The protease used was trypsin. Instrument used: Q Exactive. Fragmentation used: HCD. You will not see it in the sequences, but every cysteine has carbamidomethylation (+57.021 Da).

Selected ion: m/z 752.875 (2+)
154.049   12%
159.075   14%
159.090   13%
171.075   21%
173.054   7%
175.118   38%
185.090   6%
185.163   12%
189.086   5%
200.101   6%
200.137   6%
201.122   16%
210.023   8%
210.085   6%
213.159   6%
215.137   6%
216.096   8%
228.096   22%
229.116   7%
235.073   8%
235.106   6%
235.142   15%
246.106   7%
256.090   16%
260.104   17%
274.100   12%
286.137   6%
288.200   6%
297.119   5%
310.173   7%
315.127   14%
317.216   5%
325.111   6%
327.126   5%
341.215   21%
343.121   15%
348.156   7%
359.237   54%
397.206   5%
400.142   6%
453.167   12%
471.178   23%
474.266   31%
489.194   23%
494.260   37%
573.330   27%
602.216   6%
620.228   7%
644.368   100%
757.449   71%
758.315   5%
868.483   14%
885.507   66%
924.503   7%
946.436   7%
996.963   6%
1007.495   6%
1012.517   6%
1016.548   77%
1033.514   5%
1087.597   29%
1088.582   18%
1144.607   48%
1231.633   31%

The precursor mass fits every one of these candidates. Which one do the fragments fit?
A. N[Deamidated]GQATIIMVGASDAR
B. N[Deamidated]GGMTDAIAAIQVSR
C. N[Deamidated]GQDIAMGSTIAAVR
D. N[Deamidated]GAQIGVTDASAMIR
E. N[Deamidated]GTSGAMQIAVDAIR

Best fit: E
Count of matched b and y ions: 2 for A, 2 for B, 2 for C, 3 for D and 16 for E.

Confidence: confident
Explained peaks: 644.37 = y(6) | 1016.55 = y(9) | 757.45 = y(7) | 885.51 = y(8) | 359.24 = y(3) | 1144.61 = y(11) | 175.12 = y(1) | 474.27 = y(4) | 1231.63 = y(12) | 1087.60 = y(10) | 573.33 = y(5) | 471.18 = b(6)-H2O | 489.19 = b(6) | 171.08 = int TS-H2O | 260.10 = int MQ | 256.09 = b(3)-H2O | 343.12 = b(4)-H2O | 159.08 = int GT | 868.48 = y(8)-NH3 | 274.10 = b(3) | 216.10 = int SGA | 246.11 = a(3) | 173.05 = b(2) | 620.23 = b(7) | 602.22 = b(7)-H2O | 400.14 = b(5)-H2O | 288.20 = y(2) | 286.14 = int AVD | 189.09 = int TS